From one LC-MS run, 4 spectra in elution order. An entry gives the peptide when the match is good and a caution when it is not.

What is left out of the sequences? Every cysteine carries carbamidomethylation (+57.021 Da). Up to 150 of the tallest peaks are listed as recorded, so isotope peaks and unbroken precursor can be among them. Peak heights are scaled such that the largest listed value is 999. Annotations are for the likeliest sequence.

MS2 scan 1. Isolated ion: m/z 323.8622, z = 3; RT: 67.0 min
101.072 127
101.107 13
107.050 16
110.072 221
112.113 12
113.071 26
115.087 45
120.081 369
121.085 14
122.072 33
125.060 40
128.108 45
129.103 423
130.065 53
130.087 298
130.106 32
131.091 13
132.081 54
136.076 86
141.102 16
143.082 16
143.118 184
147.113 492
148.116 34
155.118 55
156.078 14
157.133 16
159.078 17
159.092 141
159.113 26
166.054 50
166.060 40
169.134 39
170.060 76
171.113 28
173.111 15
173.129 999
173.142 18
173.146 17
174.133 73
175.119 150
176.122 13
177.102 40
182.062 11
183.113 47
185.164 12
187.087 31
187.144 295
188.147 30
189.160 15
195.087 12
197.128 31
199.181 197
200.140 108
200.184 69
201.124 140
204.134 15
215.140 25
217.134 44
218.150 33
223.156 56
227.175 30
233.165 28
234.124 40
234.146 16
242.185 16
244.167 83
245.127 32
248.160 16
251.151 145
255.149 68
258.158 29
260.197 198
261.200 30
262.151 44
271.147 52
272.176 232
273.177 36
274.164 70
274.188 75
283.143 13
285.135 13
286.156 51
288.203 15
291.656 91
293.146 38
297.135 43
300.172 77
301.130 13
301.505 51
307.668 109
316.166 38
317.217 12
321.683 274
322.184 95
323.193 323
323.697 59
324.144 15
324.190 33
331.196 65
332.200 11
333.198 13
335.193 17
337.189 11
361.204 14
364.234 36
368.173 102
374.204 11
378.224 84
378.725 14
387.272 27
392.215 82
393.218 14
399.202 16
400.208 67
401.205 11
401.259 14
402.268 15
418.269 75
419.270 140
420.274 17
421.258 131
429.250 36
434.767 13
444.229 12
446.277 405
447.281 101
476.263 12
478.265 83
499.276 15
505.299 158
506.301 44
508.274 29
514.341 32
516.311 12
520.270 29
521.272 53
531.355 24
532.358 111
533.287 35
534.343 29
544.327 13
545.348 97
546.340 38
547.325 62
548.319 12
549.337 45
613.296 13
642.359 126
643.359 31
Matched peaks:
ion	m/z
imm K	101.107
imm H	110.072
y1-H2O	129.103
y1-NH3	130.087
y1-H2O+i	130.106
y1-NH3+i	131.091
y1	147.113
y1+i	148.116
a2	187.144
a2+i	188.147
b2-H2O	197.128
b2	215.140
y2	248.160
y6²⁺	321.683
y6²⁺+i	322.184
y3	335.193
internal LIH	364.234
y4-H2O	374.204
y7²⁺	378.224
y7²⁺+i	378.725
y4	392.215
y4+i	393.218
internal IHLG	421.258
y8²⁺	434.767
y5	505.299
y5+i	506.301
y6	642.359
y6+i	643.359
Putative IDs:
1. TLIHLGSTK (0.99)
Order taken from the database: none

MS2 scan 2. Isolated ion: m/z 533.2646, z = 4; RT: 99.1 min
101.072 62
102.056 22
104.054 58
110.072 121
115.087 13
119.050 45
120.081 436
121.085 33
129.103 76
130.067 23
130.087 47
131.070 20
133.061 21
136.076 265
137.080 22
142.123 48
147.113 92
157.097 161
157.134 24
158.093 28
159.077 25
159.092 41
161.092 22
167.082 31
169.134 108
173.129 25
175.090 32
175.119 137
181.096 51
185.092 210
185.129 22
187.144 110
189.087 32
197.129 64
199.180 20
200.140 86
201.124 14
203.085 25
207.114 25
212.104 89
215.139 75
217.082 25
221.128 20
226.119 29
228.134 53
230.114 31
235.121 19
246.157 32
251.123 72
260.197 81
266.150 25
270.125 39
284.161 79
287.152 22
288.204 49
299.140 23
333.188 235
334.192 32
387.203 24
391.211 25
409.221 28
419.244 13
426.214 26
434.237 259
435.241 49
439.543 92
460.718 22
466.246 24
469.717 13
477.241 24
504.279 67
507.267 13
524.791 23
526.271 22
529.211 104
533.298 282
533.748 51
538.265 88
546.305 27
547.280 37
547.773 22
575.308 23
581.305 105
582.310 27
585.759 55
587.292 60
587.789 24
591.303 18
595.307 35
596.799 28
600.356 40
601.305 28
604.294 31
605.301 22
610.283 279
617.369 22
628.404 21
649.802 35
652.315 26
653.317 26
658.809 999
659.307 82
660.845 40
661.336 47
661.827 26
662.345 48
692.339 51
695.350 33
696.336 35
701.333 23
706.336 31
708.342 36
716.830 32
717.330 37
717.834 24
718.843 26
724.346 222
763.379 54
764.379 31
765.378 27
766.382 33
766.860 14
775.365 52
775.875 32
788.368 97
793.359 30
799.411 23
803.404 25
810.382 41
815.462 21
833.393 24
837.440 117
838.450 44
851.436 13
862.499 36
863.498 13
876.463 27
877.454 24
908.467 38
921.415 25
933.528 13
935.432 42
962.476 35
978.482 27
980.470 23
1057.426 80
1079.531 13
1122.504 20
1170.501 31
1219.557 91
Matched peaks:
ion	m/z
imm Q	101.072
imm E	102.056
imm H	110.072
imm F	120.081
imm F+i	121.085
y1-NH3	158.093
y1	175.119
a2	187.144
b2-H2O	197.129
b2	215.139
y2	246.157
b3-H2O	284.161
y3	333.188
y3+i	334.192
y4	434.237
y4+i	435.241
y8-H2O²⁺	460.718
y8²⁺	469.717
b9-H2O²⁺	538.265
b9²⁺	547.280
y5	581.305
y5+i	582.310
b11²⁺	660.845
y6	695.350
b13-NH3²⁺	766.860
b13²⁺	775.365
y7-NH3	793.359
y7	810.382
y8-NH3	921.415
b17²⁺	978.482
Putative IDs:
1. ITSEQLHHFVQN[+0.9840]NFTSAR (0.50)
2. ITSEQLHHFVQNN[+0.9840]FTSAR (0.50)
The fragments leave the site open.

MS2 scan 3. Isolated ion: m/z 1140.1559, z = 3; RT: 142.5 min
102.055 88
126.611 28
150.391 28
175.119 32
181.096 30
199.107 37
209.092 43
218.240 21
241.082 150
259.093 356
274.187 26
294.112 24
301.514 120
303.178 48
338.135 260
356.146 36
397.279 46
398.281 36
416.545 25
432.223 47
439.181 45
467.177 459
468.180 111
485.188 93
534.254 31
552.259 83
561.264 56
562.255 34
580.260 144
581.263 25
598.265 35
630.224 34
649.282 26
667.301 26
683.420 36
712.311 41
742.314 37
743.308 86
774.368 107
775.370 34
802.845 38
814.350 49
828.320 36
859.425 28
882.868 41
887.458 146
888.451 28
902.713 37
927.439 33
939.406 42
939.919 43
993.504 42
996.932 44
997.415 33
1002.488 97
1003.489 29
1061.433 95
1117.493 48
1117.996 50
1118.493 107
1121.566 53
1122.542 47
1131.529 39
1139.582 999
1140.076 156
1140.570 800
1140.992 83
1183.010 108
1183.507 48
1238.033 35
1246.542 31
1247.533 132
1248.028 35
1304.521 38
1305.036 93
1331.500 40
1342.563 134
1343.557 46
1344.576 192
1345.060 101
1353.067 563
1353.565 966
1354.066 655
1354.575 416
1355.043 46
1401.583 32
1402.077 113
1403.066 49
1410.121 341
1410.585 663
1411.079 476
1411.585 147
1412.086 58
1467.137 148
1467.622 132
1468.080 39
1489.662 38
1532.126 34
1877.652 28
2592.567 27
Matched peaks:
ion	m/z
a1	102.055
y1	175.119
a2	199.107
b2-H2O	209.092
internal EE-H2O	241.082
internal EE	259.093
y2	303.178
b3-H2O	338.135
b3	356.146
y3	432.223
b4-H2O	467.177
b4-H2O+i	468.180
b4	485.188
y4	561.264
b5-H2O	580.260
b5-H2O+i	581.263
b5	598.265
b6	712.311
y7	774.368
y7+i	775.370
y14²⁺	802.845
y15²⁺	882.868
y8	887.458
y16²⁺	939.406
y17²⁺	996.932
y9	1002.488
y9+i	1003.489
y18²⁺	1061.433
y10	1117.493
y10+i	1118.493
y21-H2O²⁺	1238.033
y11	1246.542
y22²⁺	1304.521
y23-NH3²⁺	1344.576
y23²⁺	1353.067
y23²⁺+i	1353.565
y23²⁺+2i	1354.066
y23²⁺+3i	1354.575
y24-NH3²⁺	1401.583
y24-NH3²⁺+i	1402.077
y24²⁺	1410.121
y13	1489.662
Putative IDs:
1. EPEEINPDEELEDLCDDKEDDLGGVEEQR via the M+2 peak (0.85)
2. EPEEIN[+0.9840]PDEELEDLCDDKEDDLGGVEEQR via the M+1 peak (0.10)
The extra dalton could be deamidation or an isotope peak.
Order taken from the database: E1-E3, D8-L11, D17-K18, G23-V25

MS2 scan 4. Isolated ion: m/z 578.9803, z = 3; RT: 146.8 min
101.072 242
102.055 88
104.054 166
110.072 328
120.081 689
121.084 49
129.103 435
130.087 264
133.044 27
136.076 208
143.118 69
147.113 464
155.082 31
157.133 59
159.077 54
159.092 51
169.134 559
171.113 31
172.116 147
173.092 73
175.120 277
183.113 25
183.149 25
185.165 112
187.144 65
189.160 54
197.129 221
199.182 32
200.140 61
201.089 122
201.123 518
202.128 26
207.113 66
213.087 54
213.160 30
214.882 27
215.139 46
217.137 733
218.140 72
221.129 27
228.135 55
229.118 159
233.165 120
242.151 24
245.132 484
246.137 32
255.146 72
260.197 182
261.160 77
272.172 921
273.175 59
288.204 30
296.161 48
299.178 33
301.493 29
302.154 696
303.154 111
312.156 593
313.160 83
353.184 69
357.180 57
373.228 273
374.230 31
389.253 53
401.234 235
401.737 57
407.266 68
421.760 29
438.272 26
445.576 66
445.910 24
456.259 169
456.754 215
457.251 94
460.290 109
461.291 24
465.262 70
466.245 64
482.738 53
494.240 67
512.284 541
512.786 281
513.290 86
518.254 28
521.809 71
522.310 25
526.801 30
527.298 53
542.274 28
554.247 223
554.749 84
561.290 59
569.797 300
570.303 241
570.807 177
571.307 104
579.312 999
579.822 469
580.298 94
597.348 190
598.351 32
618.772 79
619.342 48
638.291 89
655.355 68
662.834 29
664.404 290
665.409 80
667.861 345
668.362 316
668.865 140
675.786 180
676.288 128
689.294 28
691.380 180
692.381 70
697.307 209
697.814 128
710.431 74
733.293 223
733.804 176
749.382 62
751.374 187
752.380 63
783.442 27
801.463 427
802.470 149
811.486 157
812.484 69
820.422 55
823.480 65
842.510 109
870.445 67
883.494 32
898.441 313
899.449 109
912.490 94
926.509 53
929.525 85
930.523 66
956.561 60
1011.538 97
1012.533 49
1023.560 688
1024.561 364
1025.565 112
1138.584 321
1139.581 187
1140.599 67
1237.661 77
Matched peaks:
ion	m/z
imm M	104.054
imm H	110.072
y1	175.120
a2	217.137
a2+i	218.140
b2	245.132
b2+i	246.137
y2	288.204
y5²⁺	299.178
b3	302.154
b3+i	303.154
internal PVD	312.156
internal PVD+i	313.160
y3	389.253
y4	460.290
y4+i	461.291
y9²⁺	512.284
y9²⁺+i	512.786
y9²⁺+2i	513.290
y10-NH3²⁺	561.290
y10²⁺	569.797
y10²⁺+i	570.303
y10²⁺+2i	570.807
y10²⁺+3i	571.307
b6	597.348
b6+i	598.351
y12²⁺	667.861
y12²⁺+i	668.362
y12²⁺+2i	668.865
y6	710.431
y7	811.486
y7+i	812.484
y8	926.509
y9	1023.560
y9+i	1024.561
y9+2i	1025.565
b11	1138.584
b11+i	1139.581
y11	1237.661
Putative IDs:
1. MLGVPVDPDTLHATLR (0.99)
Order taken from the database: M1-L2

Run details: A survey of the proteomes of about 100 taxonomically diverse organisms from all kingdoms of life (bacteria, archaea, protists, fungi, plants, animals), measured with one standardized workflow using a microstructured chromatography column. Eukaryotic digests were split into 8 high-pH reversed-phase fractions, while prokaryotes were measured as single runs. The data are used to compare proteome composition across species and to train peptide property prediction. Enzyme: trypsin. Acquisition: HCD on Q Exactive.